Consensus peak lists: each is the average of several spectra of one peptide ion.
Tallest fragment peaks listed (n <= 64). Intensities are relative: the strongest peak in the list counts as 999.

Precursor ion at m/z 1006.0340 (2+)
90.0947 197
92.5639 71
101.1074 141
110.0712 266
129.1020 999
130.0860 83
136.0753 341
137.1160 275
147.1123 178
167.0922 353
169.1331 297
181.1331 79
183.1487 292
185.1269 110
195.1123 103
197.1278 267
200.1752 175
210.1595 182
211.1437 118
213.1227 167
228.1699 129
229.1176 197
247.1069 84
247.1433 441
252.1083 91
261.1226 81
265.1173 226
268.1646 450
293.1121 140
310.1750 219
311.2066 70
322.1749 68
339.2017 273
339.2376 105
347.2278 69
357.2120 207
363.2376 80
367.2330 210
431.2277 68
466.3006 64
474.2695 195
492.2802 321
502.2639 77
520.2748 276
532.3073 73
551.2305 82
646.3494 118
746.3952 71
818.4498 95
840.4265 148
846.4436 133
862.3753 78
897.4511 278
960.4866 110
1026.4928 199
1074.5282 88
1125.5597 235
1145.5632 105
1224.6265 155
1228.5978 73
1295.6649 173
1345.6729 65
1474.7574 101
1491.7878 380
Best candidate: KVEYPVAVVEGH[+57.0215]NNATVK
Confidence in the match: 95%
Modifications: carbamidomethylation on H12
Elemental formula: C89H143N25O28
Intensity explained: 57%
Bonds covered: 13 of 17
Protein match: Molybdate-binding protein ModA (modA, P37329)
Matched peaks:
y1-H2O: 129.1020
internal PVA: 268.1646
y14: 1491.7878
imm. Y: 136.0753
a4: 492.2802
y8: 897.4511
b4: 520.2748
b3-H2O: 339.2017
imm. H: 110.0712
y10: 1125.5597
internal PVAV: 367.2330
b3: 357.2120
y9: 1026.4928
b2-H2O: 210.1595
y1: 147.1123
a2: 200.1752
y12: 1295.6649
y11: 1224.6265
y7: 840.4265
a1: 101.1074
b2: 228.1699
b2-NH3: 211.1437
y6: 646.3494
y14-NH3: 1474.7574
y1-NH3: 130.0860
b4-H2O: 502.2639
y5: 532.3073
y14^2: 746.3952
y3: 347.2278
internal YPVA: 431.2277
internal PVAVV: 466.3006

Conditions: Organism: Escherichia coli. Fragmentation used: HCD.